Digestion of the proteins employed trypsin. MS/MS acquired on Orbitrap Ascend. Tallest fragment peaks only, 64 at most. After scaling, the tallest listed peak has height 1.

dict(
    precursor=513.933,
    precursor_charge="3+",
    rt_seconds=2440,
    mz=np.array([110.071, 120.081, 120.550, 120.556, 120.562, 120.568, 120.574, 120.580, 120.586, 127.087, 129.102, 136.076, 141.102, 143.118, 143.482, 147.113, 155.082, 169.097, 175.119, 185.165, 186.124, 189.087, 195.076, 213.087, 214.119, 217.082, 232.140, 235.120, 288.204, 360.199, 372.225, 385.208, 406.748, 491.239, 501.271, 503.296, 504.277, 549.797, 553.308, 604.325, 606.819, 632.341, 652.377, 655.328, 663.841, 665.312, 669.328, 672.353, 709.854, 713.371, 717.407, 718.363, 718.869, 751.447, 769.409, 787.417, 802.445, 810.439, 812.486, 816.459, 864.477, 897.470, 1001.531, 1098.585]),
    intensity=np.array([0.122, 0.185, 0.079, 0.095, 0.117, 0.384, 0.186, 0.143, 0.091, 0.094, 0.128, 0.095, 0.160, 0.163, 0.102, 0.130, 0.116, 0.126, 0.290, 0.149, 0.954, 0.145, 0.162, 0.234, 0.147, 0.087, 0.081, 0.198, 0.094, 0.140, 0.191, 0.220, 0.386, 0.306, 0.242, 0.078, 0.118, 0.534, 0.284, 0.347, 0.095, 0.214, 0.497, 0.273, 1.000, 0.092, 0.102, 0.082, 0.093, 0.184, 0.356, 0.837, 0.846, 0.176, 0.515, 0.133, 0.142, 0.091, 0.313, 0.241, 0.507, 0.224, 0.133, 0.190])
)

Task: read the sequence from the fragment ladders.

The precursor at m/z 513.933, charge 3+, has a neutral mass of 1538.777 Da.

Stepping through the y ions from the C-terminus, beginning from water plus a proton (19.018):
y1 175.119: +156.101 = R
y2 232.140: +57.021 = G
y3 360.199: +128.059 = Q
y4 491.239: +131.040 = M
y5 604.325: +113.086 = L/I
y6 717.407: +113.082 = L/I
y7 864.477: +147.070 = F
y8 1001.531: +137.054 = H
y9 1098.585: +97.054 = P
Between the last y ion and the whole peptide (MH+): 441.20 = residues left unassigned

Sequence with mass gaps: [441.20 Da]PHFLLMQGR. Any L could be I.

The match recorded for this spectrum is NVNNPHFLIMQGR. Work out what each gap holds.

Gap 441.20 -> NVNN (441.197)
Total: 1538.778 Da calculated, 1538.777 Da from the precursor.

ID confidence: 99%
Peak labels: {"663.841": "y11++", "186.124": "a2", "549.797": "y9++", "864.477": "y7", "717.407": "y6", "604.325": "y5", "491.239": "y4", "175.119": "y1", "655.328": "y11-NH3++", "501.271": "y8++", "1098.585": "y9", "120.081": "immonium F", "713.371": "y12++", "214.119": "b2", "360.199": "y3", "1001.531": "y8", "110.071": "immonium H", "606.819": "y10++", "232.140": "y2"}